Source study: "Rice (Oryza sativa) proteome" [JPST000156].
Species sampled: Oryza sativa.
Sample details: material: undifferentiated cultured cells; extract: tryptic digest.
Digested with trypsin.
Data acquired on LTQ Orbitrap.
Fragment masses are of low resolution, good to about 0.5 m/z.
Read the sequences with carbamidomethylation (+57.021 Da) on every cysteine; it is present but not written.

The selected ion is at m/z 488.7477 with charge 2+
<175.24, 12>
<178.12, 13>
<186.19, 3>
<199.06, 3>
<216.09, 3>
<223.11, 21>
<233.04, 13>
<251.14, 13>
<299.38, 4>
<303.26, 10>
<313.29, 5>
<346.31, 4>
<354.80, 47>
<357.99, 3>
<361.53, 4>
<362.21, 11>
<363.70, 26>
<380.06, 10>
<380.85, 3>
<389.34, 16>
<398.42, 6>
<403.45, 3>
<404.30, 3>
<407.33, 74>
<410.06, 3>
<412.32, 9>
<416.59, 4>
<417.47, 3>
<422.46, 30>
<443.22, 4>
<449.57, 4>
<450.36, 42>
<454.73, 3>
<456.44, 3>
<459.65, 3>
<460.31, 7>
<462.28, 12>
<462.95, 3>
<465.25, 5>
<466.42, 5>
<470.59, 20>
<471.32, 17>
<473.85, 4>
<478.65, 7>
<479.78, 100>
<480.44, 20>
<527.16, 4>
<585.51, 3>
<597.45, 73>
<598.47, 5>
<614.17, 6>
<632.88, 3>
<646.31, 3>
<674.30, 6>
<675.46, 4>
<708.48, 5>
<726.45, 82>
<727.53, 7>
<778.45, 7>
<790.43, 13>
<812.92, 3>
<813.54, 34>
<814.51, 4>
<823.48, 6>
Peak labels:
mz,ion
175.24,y1 +R
303.26,y2 +K
450.36,y3 +F
597.45,y4 +F
726.45,y5 +E
363.70,y5 2+
813.54,y6 +S
407.33,y6 2+
251.14,b2 +YS
380.06,b3 +E
674.30,b5 +FF
708.48,y5-H2O
354.80,y5-H2O 2+
233.04,b2-H2O
362.21,b3-H2O
223.11,a2
646.31,a5
479.78,p-H2O 2+
598.47,y4 M+1
727.53,y5 M+1
814.51,y6 M+1
Candidates:
  YSEFFKR: 99%
Error: -0.6 ppm
Explained intensity: 67%
Bond coverage: 6 of 6
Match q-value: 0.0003